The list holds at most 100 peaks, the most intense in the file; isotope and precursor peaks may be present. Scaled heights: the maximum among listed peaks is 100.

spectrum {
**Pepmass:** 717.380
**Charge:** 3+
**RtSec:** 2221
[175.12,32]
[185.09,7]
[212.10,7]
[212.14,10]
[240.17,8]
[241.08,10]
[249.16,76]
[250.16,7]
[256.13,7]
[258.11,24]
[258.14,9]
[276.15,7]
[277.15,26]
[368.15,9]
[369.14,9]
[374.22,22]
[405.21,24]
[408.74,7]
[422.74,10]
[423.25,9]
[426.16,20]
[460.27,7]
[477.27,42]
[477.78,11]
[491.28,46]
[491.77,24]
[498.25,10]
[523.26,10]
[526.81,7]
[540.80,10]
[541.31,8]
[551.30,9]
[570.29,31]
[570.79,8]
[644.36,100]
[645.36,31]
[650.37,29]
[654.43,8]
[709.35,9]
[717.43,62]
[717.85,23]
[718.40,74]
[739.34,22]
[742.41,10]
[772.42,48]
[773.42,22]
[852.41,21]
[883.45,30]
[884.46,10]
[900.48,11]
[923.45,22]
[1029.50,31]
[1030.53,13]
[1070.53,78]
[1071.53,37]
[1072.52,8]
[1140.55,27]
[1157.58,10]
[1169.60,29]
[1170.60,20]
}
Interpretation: KRHEVPPHVFAITDNAYR
Chance of being right: 99%
Elemental formula: C97H148N30O26
Monoisotopic mass: 2149.1181 Da
Bond coverage: 11 of 17
Source protein: Myosin motor domain-containing protein (DPMN_026642, A0A9D4RDQ0)
Neutral mass: 2149.118 Da
Residues whose order the peaks leave open: K1-E4, T13-D14, N15-Y17
Labelled peaks: y1 175.12 | y4 523.26 | y6 739.34 | y7 852.41 | y8 923.45 | y9 1070.53 | y10 1169.60 | b4 551.30 | b4++ 276.15 | b5 650.37 | b6++ 374.22 | b7++ 422.74 | b8++ 491.28 | b9++ 540.80 | b7++ M+1 423.25 | b8++ M+1 491.77 | b9++ M+1 541.31 | y9 M+1 1071.53 | y10 M+1 1170.60
Another precursor seems to contribute: YIQEQGAPSALEK/2 at m/z 717.37, with b2 277.15 | b3 405.21 | y4 460.27 | y6 644.36 | y8 772.42 | y9 900.48 | y11 1157.58

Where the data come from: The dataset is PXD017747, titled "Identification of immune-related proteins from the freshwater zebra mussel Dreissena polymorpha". Source species: Dreissena polymorpha. Protease: trypsin. Source instrument: Q Exactive HF.